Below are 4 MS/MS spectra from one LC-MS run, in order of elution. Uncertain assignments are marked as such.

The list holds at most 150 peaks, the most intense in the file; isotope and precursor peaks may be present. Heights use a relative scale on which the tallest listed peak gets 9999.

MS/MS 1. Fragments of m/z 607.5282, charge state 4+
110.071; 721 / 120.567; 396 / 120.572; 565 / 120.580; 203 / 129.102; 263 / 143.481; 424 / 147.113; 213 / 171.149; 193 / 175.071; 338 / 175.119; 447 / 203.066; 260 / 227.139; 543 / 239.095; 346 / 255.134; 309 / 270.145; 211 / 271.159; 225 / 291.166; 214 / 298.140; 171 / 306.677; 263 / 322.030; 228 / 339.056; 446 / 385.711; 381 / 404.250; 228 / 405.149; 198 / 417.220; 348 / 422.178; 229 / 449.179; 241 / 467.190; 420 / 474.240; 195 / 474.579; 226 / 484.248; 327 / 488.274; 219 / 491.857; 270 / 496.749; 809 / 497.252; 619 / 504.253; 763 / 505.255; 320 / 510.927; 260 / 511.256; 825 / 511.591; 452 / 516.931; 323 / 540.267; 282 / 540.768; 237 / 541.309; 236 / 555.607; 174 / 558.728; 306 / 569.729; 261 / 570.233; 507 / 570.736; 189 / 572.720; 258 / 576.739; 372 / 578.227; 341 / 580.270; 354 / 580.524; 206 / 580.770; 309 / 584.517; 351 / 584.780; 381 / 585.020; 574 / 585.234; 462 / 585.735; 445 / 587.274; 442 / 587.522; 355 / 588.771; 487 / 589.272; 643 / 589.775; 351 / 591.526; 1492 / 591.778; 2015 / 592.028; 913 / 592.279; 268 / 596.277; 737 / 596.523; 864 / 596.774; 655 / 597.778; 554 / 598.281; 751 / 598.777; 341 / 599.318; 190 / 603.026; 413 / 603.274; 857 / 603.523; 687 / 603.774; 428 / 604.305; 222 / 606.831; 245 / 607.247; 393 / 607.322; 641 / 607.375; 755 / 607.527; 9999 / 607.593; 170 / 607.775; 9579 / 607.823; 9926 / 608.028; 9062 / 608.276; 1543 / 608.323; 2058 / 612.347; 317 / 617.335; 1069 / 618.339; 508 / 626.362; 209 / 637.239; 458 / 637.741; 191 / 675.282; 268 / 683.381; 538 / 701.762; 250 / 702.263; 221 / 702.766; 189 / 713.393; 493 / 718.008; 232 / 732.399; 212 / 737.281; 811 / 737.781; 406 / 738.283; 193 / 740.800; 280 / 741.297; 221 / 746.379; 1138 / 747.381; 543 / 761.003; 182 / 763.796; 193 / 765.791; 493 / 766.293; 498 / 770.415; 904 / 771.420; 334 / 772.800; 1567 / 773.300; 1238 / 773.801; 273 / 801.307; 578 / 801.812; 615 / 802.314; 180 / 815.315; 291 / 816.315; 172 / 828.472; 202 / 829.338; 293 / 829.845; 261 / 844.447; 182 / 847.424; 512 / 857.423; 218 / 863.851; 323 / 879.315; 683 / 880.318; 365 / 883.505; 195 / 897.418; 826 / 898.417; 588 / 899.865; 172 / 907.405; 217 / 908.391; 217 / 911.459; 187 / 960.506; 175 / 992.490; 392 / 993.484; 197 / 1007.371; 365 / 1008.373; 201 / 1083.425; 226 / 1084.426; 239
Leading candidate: unassigned

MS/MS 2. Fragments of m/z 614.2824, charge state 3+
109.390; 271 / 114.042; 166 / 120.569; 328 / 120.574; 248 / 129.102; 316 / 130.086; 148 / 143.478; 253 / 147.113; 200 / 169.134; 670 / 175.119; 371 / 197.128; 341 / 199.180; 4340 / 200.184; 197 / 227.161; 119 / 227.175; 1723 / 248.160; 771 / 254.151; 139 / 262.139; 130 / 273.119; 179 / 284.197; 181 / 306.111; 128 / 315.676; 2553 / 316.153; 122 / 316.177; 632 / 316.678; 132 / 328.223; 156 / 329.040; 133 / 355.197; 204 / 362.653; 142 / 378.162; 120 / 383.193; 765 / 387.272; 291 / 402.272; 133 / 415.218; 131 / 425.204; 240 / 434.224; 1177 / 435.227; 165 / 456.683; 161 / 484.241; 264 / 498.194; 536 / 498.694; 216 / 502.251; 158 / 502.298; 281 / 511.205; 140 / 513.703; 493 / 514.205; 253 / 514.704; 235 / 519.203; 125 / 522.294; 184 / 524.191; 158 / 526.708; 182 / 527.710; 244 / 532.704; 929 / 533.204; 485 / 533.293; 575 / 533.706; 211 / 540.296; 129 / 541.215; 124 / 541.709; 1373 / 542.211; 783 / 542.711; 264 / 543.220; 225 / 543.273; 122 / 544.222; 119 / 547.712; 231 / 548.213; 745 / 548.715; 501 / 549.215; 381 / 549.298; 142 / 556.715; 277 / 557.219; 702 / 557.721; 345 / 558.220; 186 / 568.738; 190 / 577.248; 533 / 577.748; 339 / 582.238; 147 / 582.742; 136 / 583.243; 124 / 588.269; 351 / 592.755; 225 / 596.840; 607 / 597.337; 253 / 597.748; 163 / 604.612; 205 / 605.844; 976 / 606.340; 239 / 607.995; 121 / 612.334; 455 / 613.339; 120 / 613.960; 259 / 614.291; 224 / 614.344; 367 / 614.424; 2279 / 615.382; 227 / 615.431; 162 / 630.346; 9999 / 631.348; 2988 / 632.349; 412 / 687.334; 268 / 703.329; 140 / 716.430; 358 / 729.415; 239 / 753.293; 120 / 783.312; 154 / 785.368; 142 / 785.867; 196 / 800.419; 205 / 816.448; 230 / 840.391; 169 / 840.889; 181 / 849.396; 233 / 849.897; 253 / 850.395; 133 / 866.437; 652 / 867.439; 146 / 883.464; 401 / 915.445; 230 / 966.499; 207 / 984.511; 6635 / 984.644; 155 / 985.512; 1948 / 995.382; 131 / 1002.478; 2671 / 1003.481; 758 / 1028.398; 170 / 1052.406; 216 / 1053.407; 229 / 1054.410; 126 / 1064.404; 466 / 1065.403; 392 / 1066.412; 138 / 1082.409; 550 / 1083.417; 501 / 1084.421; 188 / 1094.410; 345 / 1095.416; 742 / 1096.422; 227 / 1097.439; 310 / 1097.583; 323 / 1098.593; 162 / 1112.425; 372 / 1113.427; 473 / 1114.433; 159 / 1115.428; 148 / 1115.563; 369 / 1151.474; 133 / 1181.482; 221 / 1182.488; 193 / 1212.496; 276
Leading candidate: SGQFPVIENSVPVGETK + an iron(III) ion in place of three protons (+52.911 Da) (site open)
Certainty: high
Also possible: -
Peak identities: 147.113 [y1 +K]; 248.160 [y2 +T]; 434.224 [y4 +GE]; 533.293 [y5 +V]; 630.346 [y6 +P]; 315.676 [y6(2+)]; 729.415 [y7 +V]; 816.448 [y8 +S]; 273.119 [b3 +SGQ]; 1112.425 [b10]; 129.102 [y1-H2O]; 130.086 [y1-NH3]; 612.334 [y6-H2O]; 548.213 [y10-NH3(2+)]; 1094.410 [b10-H2O]; 1084.421 [a10]; 254.151 [int PVG]; 383.193 [int PVGE]; 484.241 [int PVGET]; 316.177 [y6(2+) 13C]; 316.678 [y6(2+) 13C2]; 435.227 [y4 13C]; 548.715 [y10-NH3(2+) 13C]; 549.215 [y10-NH3(2+) 13C2]; 613.339 [y6-H2O 13C]; 631.348 [y6 13C]; 632.349 [y6 13C2]; 1113.427 [b10 13C]; 1114.433 [b10 13C2]; 1115.428 [b10 13C3]

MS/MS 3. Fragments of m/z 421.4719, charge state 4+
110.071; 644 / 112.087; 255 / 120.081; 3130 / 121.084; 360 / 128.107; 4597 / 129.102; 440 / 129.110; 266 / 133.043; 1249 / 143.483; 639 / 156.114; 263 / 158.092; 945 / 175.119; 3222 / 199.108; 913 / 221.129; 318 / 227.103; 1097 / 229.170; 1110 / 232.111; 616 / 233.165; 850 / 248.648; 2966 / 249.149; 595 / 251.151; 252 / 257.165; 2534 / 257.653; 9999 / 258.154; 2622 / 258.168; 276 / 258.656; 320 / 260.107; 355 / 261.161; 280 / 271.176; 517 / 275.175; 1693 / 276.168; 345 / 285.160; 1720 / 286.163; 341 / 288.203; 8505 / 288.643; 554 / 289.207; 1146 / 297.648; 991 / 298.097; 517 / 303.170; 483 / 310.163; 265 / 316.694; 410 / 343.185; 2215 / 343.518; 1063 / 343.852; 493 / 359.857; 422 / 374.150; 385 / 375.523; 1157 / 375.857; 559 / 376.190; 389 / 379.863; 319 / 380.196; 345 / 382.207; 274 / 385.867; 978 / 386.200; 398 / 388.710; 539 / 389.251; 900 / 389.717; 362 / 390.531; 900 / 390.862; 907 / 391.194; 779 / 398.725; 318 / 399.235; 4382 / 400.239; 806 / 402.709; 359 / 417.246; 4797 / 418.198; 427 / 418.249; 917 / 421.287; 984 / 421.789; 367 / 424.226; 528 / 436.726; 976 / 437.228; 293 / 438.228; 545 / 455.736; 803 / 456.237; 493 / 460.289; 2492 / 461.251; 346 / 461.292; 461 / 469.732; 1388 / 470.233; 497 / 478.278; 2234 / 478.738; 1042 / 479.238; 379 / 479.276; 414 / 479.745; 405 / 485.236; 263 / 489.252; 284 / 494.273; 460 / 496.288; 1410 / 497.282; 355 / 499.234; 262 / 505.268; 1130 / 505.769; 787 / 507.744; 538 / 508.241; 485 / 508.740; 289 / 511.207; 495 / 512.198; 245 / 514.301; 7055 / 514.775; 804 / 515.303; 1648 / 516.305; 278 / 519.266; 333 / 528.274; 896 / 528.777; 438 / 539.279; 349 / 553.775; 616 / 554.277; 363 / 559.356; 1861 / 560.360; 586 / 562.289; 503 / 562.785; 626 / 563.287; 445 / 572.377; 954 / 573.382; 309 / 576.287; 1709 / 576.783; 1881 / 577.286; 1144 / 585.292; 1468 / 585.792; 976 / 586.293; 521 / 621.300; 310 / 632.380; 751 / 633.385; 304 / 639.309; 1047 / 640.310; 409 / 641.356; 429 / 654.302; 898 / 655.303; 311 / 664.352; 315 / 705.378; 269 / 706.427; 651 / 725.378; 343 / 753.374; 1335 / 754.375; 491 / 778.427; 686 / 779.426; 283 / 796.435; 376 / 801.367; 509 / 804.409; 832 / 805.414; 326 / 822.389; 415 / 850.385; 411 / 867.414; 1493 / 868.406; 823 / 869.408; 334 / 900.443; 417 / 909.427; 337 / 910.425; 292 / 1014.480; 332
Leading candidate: [Acetyl]-LFDKIHC[Carbamidomethyl]VNPEIR
Certainty: high
Also possible: -
Monoisotopic mass: 1681.8610 Da; Share of listed intensity explained: 61%; Bonds covered: 10 of 12
Peak identities: 175.119 [y1 +R]; 288.203 [y2 +I]; 417.246 [y3 +E]; 514.301 [y4 +P]; 257.653 [y4(2+)]; 379.863 [y9(3+)]; 303.170 [b2 +[Acetyl]-LF]; 418.198 [b3 +D]; 796.435 [b6 +KIH]; 398.725 [b6(2+)]; 478.738 [b7(2+) +C[Carbamidomethyl]]; 528.274 [b8(2+) +V]; 585.292 [b9(2+) +N]; 390.531 [b9(3+)]; 158.092 [y1-NH3]; 271.176 [y2-NH3]; 399.235 [y3-H2O]; 496.288 [y4-H2O]; 248.648 [y4-H2O(2+)]; 285.160 [b2-H2O]; 778.427 [b6-H2O]; 469.732 [b7-H2O(2+)]; 519.266 [b8-H2O(2+)]; 576.287 [b9-H2O(2+)]; 576.783 [b9-NH3(2+)]; 128.107 [a1]; 275.175 [a2]; 199.108 [int PE-CO]; 227.103 [int PE]; 232.111 [int C[Carbamidomethyl]V-CO]; 251.151 [int IH]; 260.107 [int C[Carbamidomethyl]V]; 298.097 [int HC[Carbamidomethyl]]; 374.150 [int C[Carbamidomethyl]VN]; 494.273 [int DKIH]; 511.207 [int HC[Carbamidomethyl]VN]; 539.279 [int KIHC[Carbamidomethyl]]; 110.071 [immonium H]; 112.087 [immonium R-NH3]; 120.081 [immonium F]; 133.043 [immonium C(cam)]; 121.084 [immonium F 13C]; 129.110 [a1 13C]; 249.149 [y4-H2O(2+) 13C]; 258.154 [y4(2+) 13C]; 258.656 [y4(2+) 13C2]; 286.163 [b2-H2O 13C]; 289.207 [y2 13C]; 380.196 [y9(3+) 13C]; 390.862 [b9(3+) 13C]; 391.194 [b9(3+) 13C2]; 400.239 [y3-H2O 13C]; 418.249 [y3 13C]; 470.233 [b7-H2O(2+) 13C]; 479.238 [b7(2+) 13C]; 515.303 [y4 13C]; 516.305 [y4 13C2]; 528.777 [b8(2+) 13C]; 577.286 [b9-NH3(2+) 13C]; 585.792 [b9(2+) 13C]; 586.293 [b9(2+) 13C2]; 779.426 [b6-H2O 13C]

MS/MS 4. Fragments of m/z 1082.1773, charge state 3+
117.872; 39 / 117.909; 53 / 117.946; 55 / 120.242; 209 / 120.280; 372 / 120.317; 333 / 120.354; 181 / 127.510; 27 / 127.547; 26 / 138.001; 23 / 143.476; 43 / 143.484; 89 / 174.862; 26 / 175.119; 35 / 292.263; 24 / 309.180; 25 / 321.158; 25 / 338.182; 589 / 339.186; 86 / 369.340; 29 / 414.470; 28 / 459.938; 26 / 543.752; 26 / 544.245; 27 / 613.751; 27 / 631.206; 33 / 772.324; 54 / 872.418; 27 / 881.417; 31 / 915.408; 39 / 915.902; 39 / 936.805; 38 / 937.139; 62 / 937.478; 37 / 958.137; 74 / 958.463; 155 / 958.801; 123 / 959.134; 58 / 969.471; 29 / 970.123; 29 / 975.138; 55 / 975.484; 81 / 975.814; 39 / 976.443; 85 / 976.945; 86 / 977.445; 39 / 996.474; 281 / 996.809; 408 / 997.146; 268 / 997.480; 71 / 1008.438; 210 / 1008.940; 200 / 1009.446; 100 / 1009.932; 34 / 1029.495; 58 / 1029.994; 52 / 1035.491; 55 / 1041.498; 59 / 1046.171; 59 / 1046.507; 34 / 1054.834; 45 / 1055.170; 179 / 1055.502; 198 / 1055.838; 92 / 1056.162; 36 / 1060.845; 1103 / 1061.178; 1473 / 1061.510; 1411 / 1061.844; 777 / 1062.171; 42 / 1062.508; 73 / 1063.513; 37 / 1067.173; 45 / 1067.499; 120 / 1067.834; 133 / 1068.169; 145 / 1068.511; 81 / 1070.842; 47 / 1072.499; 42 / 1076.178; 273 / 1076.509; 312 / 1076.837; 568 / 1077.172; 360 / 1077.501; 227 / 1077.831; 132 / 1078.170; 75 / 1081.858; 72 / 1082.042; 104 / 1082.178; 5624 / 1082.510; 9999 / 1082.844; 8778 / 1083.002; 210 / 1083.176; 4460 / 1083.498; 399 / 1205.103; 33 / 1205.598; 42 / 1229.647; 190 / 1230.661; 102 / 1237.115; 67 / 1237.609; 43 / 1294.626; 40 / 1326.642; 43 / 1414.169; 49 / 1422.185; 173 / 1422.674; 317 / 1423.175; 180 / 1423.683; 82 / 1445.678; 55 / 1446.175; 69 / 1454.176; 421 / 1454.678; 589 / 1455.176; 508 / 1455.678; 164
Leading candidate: AADDRNETGRPATPTM[Oxidation]EADKTLTSVFDYR
Certainty: low
Also possible: -
Peak identities: 175.119 [y1 +R]; 338.182 [y2 +Y]; 1229.647 [y10]; 1237.115 [y22(2+)]; 996.474 [y26(3+)]; 772.324 [b7]; 543.752 [b10(2+) +TGR]; 915.408 [b17(2+)]; 1008.438 [b19(2+) +AD]; 1072.499 [b20(2+) +K]; 1454.176 [b27(2+)]; 321.158 [y2-NH3]; 1205.103 [y22-CH4SO(2+)]; 1445.678 [b27-NH3(2+)]; 1060.845 [precursor-CH4SO(3+)]; 1076.178 [precursor-H2O(3+)]; 1082.178 [precursor(3+)]; 339.186 [y2 13C]; 915.902 [b17(2+) 13C]; 996.809 [y26(3+) 13C]; 997.146 [y26(3+) 13C2]; 997.480 [y26(3+) 13C3]; 1008.940 [b19(2+) 13C]; 1009.446 [b19(2+) 13C2]; 1061.178 [precursor-CH4SO(3+) 13C]; 1061.510 [precursor-CH4SO(3+) 13C2]; 1061.844 [precursor-CH4SO(3+) 13C3]; 1076.509 [precursor-H2O(3+) 13C]; 1076.837 [precursor-H2O(3+) 13C2]; 1077.172 [precursor-H2O(3+) 13C3]; 1082.510 [precursor(3+) 13C]; 1082.844 [precursor(3+) 13C2]; 1083.176 [precursor(3+) 13C3]; 1205.598 [y22-CH4SO(2+) 13C]; 1237.609 [y22(2+) 13C]; 1446.175 [b27-NH3(2+) 13C]; 1454.678 [b27(2+) 13C]; 1455.176 [b27(2+) 13C2]; 1455.678 [b27(2+) 13C3]

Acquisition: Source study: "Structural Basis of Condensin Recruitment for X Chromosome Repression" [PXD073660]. In terms of species, the sample is from Caenorhabditis elegans. The study asks how the C. elegans dosage compensation condensin IDC is recruited to the X chromosomes and identifies SDC-3 as an adaptor binding the DPY-27 elbow. Purified recombinant condensin IDC subcomplexes and SDC-3 fragments were cross-linked with BS3 and analysed by cross-linking mass spectrometry to support cryo-EM structural modelling. The sample: treatment: BS3 cross-linking; dose: 0.5 mM BS3; extract: in-gel trypsin digest of cross-linked bands. Protease for the digest: trypsin. Acquisition instrument: Orbitrap Ascend.